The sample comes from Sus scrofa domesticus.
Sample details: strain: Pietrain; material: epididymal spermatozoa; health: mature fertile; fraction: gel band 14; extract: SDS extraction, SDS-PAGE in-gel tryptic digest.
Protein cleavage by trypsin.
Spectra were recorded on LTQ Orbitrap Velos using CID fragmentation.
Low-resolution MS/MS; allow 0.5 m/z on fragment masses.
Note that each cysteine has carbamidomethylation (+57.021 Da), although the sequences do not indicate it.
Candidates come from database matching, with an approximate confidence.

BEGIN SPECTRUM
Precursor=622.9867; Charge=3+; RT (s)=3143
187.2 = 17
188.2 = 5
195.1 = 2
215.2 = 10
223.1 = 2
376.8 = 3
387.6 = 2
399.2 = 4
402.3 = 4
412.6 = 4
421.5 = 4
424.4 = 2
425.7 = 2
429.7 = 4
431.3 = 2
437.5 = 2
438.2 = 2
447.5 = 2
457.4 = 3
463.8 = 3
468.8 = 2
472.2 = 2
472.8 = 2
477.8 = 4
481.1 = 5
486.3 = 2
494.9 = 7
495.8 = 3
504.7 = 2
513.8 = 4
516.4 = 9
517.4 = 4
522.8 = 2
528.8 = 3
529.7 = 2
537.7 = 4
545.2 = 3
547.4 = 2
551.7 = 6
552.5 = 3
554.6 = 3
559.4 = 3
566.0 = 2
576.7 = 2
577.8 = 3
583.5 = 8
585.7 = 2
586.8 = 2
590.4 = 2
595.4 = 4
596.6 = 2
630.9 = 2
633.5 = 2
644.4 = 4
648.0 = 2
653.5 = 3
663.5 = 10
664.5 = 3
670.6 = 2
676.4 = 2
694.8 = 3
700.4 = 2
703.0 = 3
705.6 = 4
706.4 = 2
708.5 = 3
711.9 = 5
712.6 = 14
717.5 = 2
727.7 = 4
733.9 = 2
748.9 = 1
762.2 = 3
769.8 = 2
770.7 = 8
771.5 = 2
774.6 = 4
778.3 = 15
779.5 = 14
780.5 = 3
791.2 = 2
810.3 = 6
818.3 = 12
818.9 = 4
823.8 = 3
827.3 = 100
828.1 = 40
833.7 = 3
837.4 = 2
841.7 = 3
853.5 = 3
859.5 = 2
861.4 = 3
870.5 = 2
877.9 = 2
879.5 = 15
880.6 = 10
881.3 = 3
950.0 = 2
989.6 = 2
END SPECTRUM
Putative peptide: TILERNNFTDFNNIR 0.99
PTMs: none | Share of listed intensity explained: 44% | Bonds covered: 8 of 14 | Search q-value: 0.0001 | Protein: Adenosine 5'-monophosphoramidase HINT3 (HINT3, A0A8D0JUM2) | Protein positions: 116-130 | Organism: Sus scrofa | Measured neutral mass: 1865.938 Da | Stretches of unproven order: T1-I2, E4-N7, N13-R15
Marked peaks: 402.3 [y3]; 516.4 [y4]; 663.5 [y5]; 778.3 [y6]; 879.5 [y7]; 513.8 [y8++]; 770.7 [y12++]; 827.3 [y13++]; 215.2 [b2]; 676.4 [b11++]; 595.4 [b5-H2O]; 187.2 [a2]; 818.3 [y13-H2O++ or y13-NH3++]; 517.4 [y4 M+1]; 596.6 [b5-H2O M+1]; 664.5 [y5 M+1]; 880.6 [y7 M+1]